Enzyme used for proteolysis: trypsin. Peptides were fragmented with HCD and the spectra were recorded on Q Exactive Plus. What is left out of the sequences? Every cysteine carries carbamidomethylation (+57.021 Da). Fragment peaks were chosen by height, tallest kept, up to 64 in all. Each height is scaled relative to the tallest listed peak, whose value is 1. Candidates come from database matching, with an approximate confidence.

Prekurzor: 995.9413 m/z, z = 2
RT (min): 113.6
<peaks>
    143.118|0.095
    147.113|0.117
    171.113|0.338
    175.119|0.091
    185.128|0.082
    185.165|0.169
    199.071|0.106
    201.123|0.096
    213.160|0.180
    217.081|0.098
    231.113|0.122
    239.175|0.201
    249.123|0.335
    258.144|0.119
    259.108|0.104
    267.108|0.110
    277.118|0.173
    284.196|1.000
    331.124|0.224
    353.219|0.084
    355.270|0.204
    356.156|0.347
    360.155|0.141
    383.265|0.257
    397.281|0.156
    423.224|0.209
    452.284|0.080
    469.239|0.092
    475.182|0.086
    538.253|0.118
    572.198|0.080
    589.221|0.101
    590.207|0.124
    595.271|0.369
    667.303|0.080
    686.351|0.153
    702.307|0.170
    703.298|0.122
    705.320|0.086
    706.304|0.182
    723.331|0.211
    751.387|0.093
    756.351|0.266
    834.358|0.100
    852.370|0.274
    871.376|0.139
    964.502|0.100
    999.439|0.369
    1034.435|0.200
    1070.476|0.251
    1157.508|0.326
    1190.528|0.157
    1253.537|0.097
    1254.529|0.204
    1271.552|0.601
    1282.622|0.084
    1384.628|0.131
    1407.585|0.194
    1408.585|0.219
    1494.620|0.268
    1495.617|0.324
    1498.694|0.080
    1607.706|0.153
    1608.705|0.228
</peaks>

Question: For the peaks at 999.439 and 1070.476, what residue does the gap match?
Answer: For a gap of 71.037, the match is alanine (A), with residue mass 71.037.

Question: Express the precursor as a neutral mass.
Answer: 1989.868 Da, i.e. (m/z − 1.00728) × 2.

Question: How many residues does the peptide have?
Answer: The peptide is 17 residues long.

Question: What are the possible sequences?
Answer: EFTDNINSAFEQGDFEK
Probability correct: 99%

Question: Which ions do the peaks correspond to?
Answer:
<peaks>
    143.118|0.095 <?>
    147.113|0.117 <y1+>
    171.113|0.338 <?>
    175.119|0.091 <?>
    185.128|0.082 <?>
    185.165|0.169 <?>
    199.071|0.106 <int. TD-H2O>
    201.123|0.096 <?>
    213.160|0.180 <?>
    217.081|0.098 <int. TD>
    231.113|0.122 <?>
    239.175|0.201 <?>
    249.123|0.335 <a2+>
    258.144|0.119 <y2-H2O+>
    259.108|0.104 <b2-H2O+>
    267.108|0.110 <?>
    277.118|0.173 <b2+>
    284.196|1.000 <?>
    331.124|0.224 <int. TDN>
    353.219|0.084 <?>
    355.270|0.204 <?>
    356.156|0.347 <?>
    360.155|0.141 <b3-H2O+>
    383.265|0.257 <?>
    397.281|0.156 <?>
    423.224|0.209 <y3+>
    452.284|0.080 <?>
    469.239|0.092 <?>
    475.182|0.086 <b4-H2O+>
    538.253|0.118 <y4+>
    572.198|0.080 <?>
    589.221|0.101 <b5-H2O+>
    590.207|0.124 <b5-NH3+>
    595.271|0.369 <y5+>
    667.303|0.080 <?>
    686.351|0.153 <?>
    702.307|0.170 <b6-H2O+>
    703.298|0.122 <b6-NH3+>
    705.320|0.086 <y6-H2O+>
    706.304|0.182 <y6-NH3+>
    723.331|0.211 <y6+>
    751.387|0.093 <?>
    756.351|0.266 <?>
    834.358|0.100 <b7+>
    852.370|0.274 <y7+>
    871.376|0.139 <?>
    964.502|0.100 <?>
    999.439|0.369 <y8+>
    1034.435|0.200 <?>
    1070.476|0.251 <y9+>
    1157.508|0.326 <y10+>
    1190.528|0.157 <?>
    1253.537|0.097 <y11-H2O+>
    1254.529|0.204 <y11-NH3+>
    1271.552|0.601 <y11+>
    1282.622|0.084 <?>
    1384.628|0.131 <y12+>
    1407.585|0.194 <?>
    1408.585|0.219 <?>
    1494.620|0.268 <?>
    1495.617|0.324 <?>
    1498.694|0.080 <?>
    1607.706|0.153 <?>
    1608.705|0.228 <?>
</peaks>